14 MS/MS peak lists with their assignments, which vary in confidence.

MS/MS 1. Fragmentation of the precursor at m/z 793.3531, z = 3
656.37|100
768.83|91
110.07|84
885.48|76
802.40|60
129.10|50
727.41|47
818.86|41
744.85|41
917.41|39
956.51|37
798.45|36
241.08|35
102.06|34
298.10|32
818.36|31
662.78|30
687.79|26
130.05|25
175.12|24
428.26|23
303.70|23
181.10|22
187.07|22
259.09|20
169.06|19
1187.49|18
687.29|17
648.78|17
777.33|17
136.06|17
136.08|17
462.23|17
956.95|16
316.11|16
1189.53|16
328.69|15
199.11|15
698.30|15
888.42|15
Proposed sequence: no confident match

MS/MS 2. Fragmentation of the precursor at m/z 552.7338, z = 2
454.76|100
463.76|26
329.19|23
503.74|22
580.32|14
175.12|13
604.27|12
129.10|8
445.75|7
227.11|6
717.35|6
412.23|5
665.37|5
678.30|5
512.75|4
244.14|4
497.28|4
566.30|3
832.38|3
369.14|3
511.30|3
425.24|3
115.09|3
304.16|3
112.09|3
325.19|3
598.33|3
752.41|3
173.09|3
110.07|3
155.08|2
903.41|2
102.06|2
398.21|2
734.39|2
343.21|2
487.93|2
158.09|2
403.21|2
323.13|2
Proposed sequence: SRVS(ph)VS(ph)PGR
ID confidence: high, 99%
Next best: none found
Mods: phosphorylation on S4 and phosphorylation on S6 | Molecular formula: C38H71N15O19P2 | Monoisotopic mass: 1103.4526 Da | Cleavages seen: 4 of 8 | Organism: Homo sapiens
What each peak is: 175.12 (y1) | 329.19 (y3) | 244.14 (b2) | 343.21 (b3) | 158.09 (y1-NH3) | 398.21 (y4-H3PO4) | 497.28 (y5-H3PO4) | 227.11 (b2-NH3) | 325.19 (b3-H2O) | 412.23 (b4-H3PO4) | 511.30 (b5-H3PO4) | 678.30 (b6-H3PO4) | 832.38 (b8-H3PO4) | 503.74 (prec-H3PO4^2) | 112.09 (immonium R-NH3)

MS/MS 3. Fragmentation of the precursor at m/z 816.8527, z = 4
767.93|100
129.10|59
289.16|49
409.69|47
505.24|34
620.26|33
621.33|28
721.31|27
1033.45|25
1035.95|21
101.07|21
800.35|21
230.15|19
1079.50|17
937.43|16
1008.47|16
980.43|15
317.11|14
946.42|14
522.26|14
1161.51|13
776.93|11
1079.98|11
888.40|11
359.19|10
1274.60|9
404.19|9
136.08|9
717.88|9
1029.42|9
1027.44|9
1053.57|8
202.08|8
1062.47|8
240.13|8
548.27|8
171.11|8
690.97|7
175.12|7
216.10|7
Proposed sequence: TKEYVSNDAAQS(ph)DDEEKLQSQPTDTDGGR
ID confidence: high, 99%
Next best: none found
Mods: phosphorylation on S12 | Molecular formula: C128H203N38O60P | Monoisotopic mass: 3263.3739 Da | Cleavages seen: 20 of 28 | Organism: Homo sapiens
What each peak is: 175.12 (y1) | 289.16 (y3) | 404.19 (y4) | 505.24 (y5) | 620.26 (y6) | 721.31 (y7) | 409.69 (y8^2) | 946.42 (y9) | 1033.45 (y10) | 1161.51 (y11) | 1274.60 (y12) | 888.40 (y16^2) | 1029.42 (y18^2) | 230.15 (b2) | 359.19 (b3) | 522.26 (b4) | 621.33 (b5) | 937.43 (b8) | 1008.47 (b9) | 1079.50 (b10) | 800.35 (y8-H2O) | 980.43 (y18-H3PO4^2) | 1079.98 (y20-H3PO4^2) | 1062.47 (b10-NH3) | 202.08 (int SN) | 216.10 (int QS) | 317.11 (int SND) | 101.07 (immonium Q) | 136.08 (immonium Y)

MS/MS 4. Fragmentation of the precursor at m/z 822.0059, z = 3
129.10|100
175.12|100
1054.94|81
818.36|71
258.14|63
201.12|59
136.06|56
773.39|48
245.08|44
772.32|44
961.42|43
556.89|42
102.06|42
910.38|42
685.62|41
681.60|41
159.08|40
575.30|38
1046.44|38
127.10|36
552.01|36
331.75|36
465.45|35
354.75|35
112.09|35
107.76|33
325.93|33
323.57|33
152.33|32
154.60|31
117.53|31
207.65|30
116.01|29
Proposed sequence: unassigned

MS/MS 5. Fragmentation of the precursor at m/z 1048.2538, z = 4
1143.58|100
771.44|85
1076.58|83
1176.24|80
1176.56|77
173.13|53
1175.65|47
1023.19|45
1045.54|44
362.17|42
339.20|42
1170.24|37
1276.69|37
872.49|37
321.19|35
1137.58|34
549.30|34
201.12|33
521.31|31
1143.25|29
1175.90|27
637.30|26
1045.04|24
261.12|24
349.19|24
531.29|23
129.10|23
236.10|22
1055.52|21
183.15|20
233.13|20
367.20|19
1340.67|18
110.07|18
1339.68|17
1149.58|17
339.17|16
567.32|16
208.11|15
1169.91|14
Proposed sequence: no confident match

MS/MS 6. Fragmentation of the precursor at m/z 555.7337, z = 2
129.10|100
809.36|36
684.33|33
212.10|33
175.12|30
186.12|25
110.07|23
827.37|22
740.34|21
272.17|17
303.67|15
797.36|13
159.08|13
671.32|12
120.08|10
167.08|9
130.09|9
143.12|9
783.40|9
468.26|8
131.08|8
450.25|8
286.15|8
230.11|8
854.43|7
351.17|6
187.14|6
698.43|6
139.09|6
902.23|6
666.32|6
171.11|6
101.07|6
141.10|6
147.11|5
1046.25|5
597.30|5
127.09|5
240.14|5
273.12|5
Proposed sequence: GKSS(ph)FFSDR
ID confidence: fairly high, 85%
Next best: GKS(ph)SFFSDR (very low, 10%)
The doubt is over which residue is modified.
Mods: phosphorylation on S4 | Molecular formula: C45H68N13O18P | Monoisotopic mass: 1109.4543 Da | Cleavages seen: 3 of 8 | Organism: Homo sapiens
What each peak is (first sequence): 175.12 (y1) | 671.32 (y5) | 186.12 (b2) | 273.12 (y2-NH3) | 740.34 (y6-H3PO4) | 827.37 (y7-H3PO4) | 120.08 (immonium F)

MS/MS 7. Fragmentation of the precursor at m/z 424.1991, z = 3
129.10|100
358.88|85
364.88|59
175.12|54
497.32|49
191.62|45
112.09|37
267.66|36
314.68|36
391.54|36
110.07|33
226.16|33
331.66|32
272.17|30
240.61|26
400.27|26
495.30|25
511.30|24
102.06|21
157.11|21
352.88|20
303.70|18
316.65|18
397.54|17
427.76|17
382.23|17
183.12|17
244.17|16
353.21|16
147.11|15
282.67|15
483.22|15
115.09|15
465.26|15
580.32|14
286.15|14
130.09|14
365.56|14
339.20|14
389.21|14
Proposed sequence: unassigned

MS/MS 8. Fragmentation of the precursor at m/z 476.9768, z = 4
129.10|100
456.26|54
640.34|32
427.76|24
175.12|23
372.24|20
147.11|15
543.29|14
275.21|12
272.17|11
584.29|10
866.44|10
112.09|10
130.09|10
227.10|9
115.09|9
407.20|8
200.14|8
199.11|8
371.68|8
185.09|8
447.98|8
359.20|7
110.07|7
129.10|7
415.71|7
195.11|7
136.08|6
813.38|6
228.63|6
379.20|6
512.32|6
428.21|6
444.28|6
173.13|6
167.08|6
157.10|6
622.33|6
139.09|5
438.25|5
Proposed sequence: RSKS(ph)DGEAKPEPSPSPR
ID confidence: fairly high, 85%
Next best: RS(ph)KSDGEAKPEPSPSPR (very low, 15%)
The doubt is over which residue is modified.
Mods: phosphorylation on S4 | Molecular formula: C75H126N25O31P | Monoisotopic mass: 1903.8789 Da | Cleavages seen: 8 of 16 | Organism: Homo sapiens
What each peak is (first sequence): 175.12 (y1) | 272.17 (y2) | 359.20 (y3) | 456.26 (y4) | 228.63 (y4^2) | 543.29 (y5) | 640.34 (y6) | 866.44 (y8) | 372.24 (b3) | 438.25 (y4-H2O) | 622.33 (y6-H2O) | 371.68 (b7-H3PO4^2) | 813.38 (b8-H3PO4) | 407.20 (b8-H3PO4^2) | 584.29 (b11-H3PO4^2) | 157.10 (int PS-CO) | 167.08 (int PS-H2O) | 185.09 (int PS) | 199.11 (int PE-CO) | 200.14 (int AK) | 227.10 (int PE) | 112.09 (immonium R-NH3)

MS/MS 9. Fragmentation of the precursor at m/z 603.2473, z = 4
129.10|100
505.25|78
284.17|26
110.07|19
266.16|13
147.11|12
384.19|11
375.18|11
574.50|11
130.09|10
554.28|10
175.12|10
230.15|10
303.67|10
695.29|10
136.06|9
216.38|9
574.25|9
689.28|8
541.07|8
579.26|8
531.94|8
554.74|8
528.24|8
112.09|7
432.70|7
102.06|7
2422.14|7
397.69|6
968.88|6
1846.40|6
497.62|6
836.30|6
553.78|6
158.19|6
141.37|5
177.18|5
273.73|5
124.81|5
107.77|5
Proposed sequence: unassigned

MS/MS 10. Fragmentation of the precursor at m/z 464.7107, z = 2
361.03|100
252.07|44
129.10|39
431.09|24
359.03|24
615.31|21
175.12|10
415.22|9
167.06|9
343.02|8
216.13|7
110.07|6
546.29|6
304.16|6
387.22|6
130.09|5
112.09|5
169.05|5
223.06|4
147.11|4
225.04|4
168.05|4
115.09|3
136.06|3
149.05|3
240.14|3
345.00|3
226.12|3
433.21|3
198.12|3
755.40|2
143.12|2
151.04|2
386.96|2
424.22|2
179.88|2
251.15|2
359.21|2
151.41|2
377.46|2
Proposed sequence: unassigned

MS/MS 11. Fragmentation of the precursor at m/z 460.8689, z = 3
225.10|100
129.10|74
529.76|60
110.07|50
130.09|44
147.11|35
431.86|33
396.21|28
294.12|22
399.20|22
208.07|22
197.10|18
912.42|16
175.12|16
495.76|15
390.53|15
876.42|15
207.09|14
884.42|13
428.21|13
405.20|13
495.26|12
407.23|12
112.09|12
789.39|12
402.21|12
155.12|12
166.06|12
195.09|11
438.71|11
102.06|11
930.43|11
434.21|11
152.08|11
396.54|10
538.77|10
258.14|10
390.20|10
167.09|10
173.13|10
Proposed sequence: SHS(ph)LSGARDNEK
ID confidence: fairly high, 95%
Next best: none found
Mods: phosphorylation on S3 | Molecular formula: C51H86N19O24P | Monoisotopic mass: 1379.5831 Da | Cleavages seen: 7 of 11 | Organism: Homo sapiens
What each peak is: 147.11 (y1) | 390.20 (y3) | 789.39 (y7) | 876.42 (y8) | 438.71 (y8^2) | 495.26 (y9^2) | 431.86 (y11^3) | 225.10 (b2) | 129.10 (y1-H2O) | 130.09 (y1-NH3) | 258.14 (y2-H2O) | 529.76 (y10-H3PO4^2) | 207.09 (b2-H2O) | 294.12 (b3-H3PO4) | 197.10 (a2) | 428.21 (prec-H3PO4^3) | 102.06 (immonium E) | 110.07 (immonium H) | 112.09 (immonium R-NH3) | 495.76 (y9^2 iso1)

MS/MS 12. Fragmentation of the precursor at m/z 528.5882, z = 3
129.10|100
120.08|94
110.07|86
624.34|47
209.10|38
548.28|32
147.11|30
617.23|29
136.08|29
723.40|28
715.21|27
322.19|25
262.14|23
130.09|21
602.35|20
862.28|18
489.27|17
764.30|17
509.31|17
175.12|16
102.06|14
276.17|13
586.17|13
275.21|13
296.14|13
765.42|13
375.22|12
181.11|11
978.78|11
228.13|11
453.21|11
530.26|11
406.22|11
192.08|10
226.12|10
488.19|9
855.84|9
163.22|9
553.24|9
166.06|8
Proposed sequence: AHSKS(ph)LDYLNLDK
ID confidence: medium, 75%
Next best: AHS(ph)KSLDYLNLDK (very low, 10%); AHSKSLDY(ph)LNLDK (very low, 10%)
The doubt is over which residue is modified.
Organism: Homo sapiens
What each peak is (first sequence): 147.11 (y1) | 262.14 (y2) | 375.22 (y3) | 489.27 (y4) | 602.35 (y5) | 765.42 (y6) | 209.10 (b2) | 296.14 (b3) | 129.10 (y1-H2O) | 130.09 (y1-NH3) | 406.22 (b4-H2O) | 181.11 (a2) | 110.07 (immonium H) | 136.08 (immonium Y)

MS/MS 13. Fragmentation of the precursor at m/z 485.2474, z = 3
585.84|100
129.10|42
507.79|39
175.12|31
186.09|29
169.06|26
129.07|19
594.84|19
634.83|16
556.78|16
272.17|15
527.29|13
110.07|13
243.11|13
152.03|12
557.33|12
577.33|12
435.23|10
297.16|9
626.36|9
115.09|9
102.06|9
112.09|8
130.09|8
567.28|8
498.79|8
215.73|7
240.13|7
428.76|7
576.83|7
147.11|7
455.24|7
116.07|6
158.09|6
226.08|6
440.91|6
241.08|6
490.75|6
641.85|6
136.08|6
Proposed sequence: unassigned

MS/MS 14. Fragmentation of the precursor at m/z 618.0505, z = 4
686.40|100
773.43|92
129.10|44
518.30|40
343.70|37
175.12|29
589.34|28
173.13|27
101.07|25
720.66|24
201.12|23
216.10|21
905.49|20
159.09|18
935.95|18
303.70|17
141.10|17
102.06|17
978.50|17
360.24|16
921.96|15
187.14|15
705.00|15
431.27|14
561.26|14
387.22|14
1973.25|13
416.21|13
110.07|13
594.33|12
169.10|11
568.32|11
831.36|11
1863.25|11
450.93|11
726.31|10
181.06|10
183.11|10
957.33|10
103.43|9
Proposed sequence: not identified

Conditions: Biological source: Homo sapiens. Acquisition instrument: Q Exactive HF.